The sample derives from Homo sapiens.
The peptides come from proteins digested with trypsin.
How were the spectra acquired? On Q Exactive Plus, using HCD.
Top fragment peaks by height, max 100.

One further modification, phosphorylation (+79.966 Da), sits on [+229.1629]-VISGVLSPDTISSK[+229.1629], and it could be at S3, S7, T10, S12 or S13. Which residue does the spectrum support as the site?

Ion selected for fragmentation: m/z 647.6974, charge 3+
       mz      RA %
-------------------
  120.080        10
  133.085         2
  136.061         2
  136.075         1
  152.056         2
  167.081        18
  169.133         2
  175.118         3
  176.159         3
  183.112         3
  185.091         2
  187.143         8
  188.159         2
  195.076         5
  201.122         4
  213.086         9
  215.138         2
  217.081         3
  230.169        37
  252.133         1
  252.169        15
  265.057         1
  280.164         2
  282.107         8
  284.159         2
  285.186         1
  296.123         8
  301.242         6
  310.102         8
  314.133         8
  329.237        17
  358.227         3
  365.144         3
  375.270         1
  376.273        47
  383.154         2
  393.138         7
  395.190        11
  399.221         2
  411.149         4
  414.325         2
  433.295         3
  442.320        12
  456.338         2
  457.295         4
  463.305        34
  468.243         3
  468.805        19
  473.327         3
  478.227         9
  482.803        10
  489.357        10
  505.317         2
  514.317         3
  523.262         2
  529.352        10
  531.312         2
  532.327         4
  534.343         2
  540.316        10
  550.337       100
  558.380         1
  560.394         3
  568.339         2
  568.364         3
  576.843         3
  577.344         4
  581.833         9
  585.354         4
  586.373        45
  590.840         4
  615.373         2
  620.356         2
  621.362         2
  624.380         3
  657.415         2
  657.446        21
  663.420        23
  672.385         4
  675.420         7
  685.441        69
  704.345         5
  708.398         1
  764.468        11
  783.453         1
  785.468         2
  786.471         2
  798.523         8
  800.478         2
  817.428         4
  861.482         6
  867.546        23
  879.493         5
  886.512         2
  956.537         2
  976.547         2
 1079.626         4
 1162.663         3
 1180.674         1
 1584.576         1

With the modification at S7, the peptide reads [+229.1629]-VISGVLS[+79.9663]PDTISSK[+229.1629]. Agreement with y5+ at 764.468, y6+ at 879.493 and y7+ at 976.547 is found for S7 but not for T10. Compatible with b3+ at 529.352, b4+ at 586.373 and b5+ at 685.441: S7. Not compatible: S3. ion(s): y3+ at 550.337, y4+ at 663.420 and y5+ at 764.468 | fits: S7 | does not fit: S12.

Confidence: 99%
Peak identities:
m/z 183.112: int IS-H2O
m/z 185.091: int PD-CO
m/z 187.143: int TI-CO
m/z 201.122: int IS
m/z 213.086: int PD
m/z 215.138: int TI
m/z 217.081: int DT
m/z 230.169: whole tag
m/z 265.057: int S[+79.9663]P
m/z 296.123: int PDT-H2O
m/z 301.242: a1+
m/z 314.133: int PDT
m/z 329.237: b1+
m/z 376.273: y1+
m/z 414.325: a2+
m/z 442.320: b2+
m/z 463.305: y2+
m/z 529.352: b3+
m/z 532.327: y3-H2O+
m/z 550.337: y3+
m/z 558.380: a4+
m/z 568.364: b4-H2O+
m/z 586.373: b4+
m/z 657.446: a5+
m/z 663.420: y4+
m/z 685.441: b5+
m/z 764.468: y5+
m/z 798.523: b6+
m/z 861.482: y6-H2O+
m/z 867.546: b7-H3PO4+
m/z 879.493: y6+
m/z 976.547: y7+
m/z 1079.626: b9-H3PO4+
m/z 1180.674: b10-H3PO4+